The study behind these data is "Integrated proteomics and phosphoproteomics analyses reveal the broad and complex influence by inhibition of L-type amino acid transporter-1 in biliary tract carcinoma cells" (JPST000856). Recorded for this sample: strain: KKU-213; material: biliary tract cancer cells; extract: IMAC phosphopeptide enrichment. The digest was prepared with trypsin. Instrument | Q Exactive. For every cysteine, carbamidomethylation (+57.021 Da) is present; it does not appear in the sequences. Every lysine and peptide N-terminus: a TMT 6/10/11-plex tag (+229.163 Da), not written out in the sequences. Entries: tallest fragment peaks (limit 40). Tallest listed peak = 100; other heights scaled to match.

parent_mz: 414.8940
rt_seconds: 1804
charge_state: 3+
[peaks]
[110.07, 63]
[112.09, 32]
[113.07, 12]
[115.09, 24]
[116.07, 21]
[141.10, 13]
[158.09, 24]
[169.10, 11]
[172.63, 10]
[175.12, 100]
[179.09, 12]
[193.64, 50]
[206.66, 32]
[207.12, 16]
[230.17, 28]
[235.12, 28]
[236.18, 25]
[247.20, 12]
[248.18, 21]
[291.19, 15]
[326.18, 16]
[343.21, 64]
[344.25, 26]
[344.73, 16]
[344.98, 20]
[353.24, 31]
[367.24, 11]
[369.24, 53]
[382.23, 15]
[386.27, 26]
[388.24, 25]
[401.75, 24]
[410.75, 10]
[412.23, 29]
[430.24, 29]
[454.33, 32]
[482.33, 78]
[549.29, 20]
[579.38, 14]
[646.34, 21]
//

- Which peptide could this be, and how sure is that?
  RIPHS(ph)PAR
Probability: 99%
Runners-up: none in contention

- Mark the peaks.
  175.12 y1 | 482.33 b2-NH3 | 343.21 y3 | 110.07 H immonium | 193.64 b1^2 | 112.09 R-NH3 immonium | 412.23 y4-H3PO4 | 235.12 internal PH | 230.17 whole tag | 386.27 b1 | 158.09 y1-NH3 | 401.75 b5-H3PO4^2 | 646.34 y6-H3PO4 | 549.29 y5-H3PO4 | 326.18 y3-NH3 | 207.12 internal PH-CO | 382.23 parent-H3PO4^3 | 579.38 b3-NH3 | 141.10 internal PA-CO | 367.24 b4^2 | 169.10 internal PA

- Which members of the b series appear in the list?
  b1 and b4.

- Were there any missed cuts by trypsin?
  The missed-cleavage count is 1, with no cut after R1.